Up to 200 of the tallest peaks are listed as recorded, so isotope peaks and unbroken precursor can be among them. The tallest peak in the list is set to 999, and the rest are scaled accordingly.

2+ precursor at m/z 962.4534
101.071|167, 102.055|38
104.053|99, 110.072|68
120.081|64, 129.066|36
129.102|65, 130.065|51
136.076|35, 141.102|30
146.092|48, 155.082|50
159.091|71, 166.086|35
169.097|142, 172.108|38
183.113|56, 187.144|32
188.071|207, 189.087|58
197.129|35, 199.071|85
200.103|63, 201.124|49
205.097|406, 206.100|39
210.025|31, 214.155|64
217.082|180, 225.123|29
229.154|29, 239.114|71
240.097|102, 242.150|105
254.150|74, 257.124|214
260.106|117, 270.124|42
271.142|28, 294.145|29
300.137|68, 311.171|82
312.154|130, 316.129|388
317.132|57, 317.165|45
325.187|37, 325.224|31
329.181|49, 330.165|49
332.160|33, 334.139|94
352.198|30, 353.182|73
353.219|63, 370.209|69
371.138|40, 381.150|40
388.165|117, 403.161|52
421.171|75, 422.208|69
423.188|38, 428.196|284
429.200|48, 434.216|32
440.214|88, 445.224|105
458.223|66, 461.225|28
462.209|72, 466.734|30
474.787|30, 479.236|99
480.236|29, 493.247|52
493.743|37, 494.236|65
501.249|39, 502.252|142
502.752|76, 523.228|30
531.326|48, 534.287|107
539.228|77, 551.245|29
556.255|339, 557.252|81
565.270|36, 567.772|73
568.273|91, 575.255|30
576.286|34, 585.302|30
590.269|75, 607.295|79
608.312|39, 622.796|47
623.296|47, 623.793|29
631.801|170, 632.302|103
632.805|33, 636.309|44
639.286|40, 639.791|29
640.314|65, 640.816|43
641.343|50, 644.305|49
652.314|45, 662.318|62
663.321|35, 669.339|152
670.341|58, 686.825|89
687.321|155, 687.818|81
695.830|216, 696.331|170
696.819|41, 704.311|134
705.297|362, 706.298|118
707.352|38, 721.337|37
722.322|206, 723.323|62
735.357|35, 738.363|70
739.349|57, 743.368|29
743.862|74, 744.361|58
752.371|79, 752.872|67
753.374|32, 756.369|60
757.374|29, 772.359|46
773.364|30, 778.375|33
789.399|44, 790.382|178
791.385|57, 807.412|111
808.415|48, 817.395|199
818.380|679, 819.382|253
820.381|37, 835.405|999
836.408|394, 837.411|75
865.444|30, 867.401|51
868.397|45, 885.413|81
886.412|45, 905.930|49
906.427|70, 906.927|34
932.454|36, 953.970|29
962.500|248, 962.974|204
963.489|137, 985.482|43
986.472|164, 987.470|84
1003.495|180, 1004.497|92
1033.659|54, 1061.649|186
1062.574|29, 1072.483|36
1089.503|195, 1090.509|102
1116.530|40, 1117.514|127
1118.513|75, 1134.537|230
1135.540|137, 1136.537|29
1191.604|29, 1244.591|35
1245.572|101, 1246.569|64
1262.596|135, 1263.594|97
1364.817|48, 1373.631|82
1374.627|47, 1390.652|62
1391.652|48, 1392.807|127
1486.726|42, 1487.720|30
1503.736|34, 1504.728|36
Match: QAAAHQDIPAMQQLSEW (confident)
PTMs: none; Elemental formula: C83H126N24O27S; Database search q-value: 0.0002; Protein: Acyl-CoA dehydrogenase family member 11 (ACAD11, Q709F0); Protein's organism: Homo sapiens; Observed mass: 1922.892 Da; Order not fixed by the main ion series: Q1-A2, A4-H5
Ions assigned:
ion	m/z
b8	835.41
b8-17	818.38
y1	205.10
b8 isotope	836.41
y2-18	316.13
b7-17	705.30
internal PAMQQ	556.26
internal PAMQ	428.20
b8-17 isotope	819.38
b11	1134.54
b13^2+	695.83
internal QQ	257.12
b7	722.32
b8-18	817.40
y9	1089.50
b10	1003.50
internal SE	217.08
b12^2+	631.80
b13^2+ isotope	696.33
a1	101.07
b10-17	986.47
b13-17^2+	687.32
internal PAMQQL	669.34
b10^2+	502.25
internal PA	169.10
b11 isotope	1135.54
b12	1262.60
b7-18	704.31
internal LSE-18	312.15
b11-17	1117.51
b7-17 isotope	706.30
internal MQ	260.11
internal MQQ	388.17
a8	807.41
internal QL	242.15
b12^2+ isotope	632.30
y9 isotope	1090.51
b12-17	1245.57
b5	479.24
M immonium	104.05
b12 isotope	1263.59
y2	334.14
b10 isotope	1004.50
b11^2+ isotope	568.27
b13-18^2+	686.83
internal SE-18	199.07
b10-17 isotope	987.47
internal QLS-18	311.17
b13-17	1373.63
b13-17^2+ isotope	687.82
b14^2+	752.37
b6	607.30
b10^2+ isotope	502.75
b6-17	590.27
b11-17 isotope	1118.51
b8 2nd isotope	837.41
y3	421.17
b14-17^2+	743.86
b11^2+	567.77
b5-17	462.21
W immonium	159.09
internal QQL	370.21
internal PAM	300.14
H immonium	110.07
b14^2+ isotope	752.87
b9-17^2+	458.22
internal HQDI	494.24
b12-17 isotope	1246.57
internal QL-28	214.16
b2	200.10
b7 isotope	723.32
b13	1390.65
y5	662.32
b14-17^2+ isotope	744.36
internal SE-28	189.09
internal PAMQQL isotope	670.34
y2-18 isotope	317.13
internal LS-18	183.11
y3-18	403.16
b10-18^2+	493.25
y5-18	644.31
internal LSE	330.17
internal QLS	329.18
internal LS	201.12
internal PAMQ isotope	429.20
a8 isotope	808.42
b13 isotope	1391.65
b12-18^2+ isotope	623.30
b12-18^2+	622.80
b13-17 isotope	1374.63
y6-18	772.36
b10-18	985.48
internal HQD	381.15
b11-18	1116.53
internal MQQL	501.25
y1 isotope	206.10
a2	172.11
E immonium	102.06
b8-17 2nd isotope	820.38
y9-17	1072.48
b14 isotope	1504.73
b9	932.45
b12-18	1244.59
y5 isotope	663.32
b14	1503.74
b12^2+ 2nd isotope	632.81
b14^2+ 2nd isotope	753.37
b9^2+	466.73
internal PA-28	141.10
y6-18 isotope	773.36
b14-18^2+	743.37
b12-18^2+ 2nd isotope	623.79
b5 isotope	480.24
b11 2nd isotope	1136.54
b3	271.14
b5-18	461.23

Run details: Source organism: Homo sapiens. Recorded for this sample: material: prefrontal cortex, sarkosyl-insoluble filament extract; clinical group: FTLD-TDP type C; extract: sarkosyl-insoluble, chymotrypsin digest; fraction: 3. Protease used: chymotrypsin. Peptides were fragmented with HCD and the spectra were recorded on Q Exactive Plus.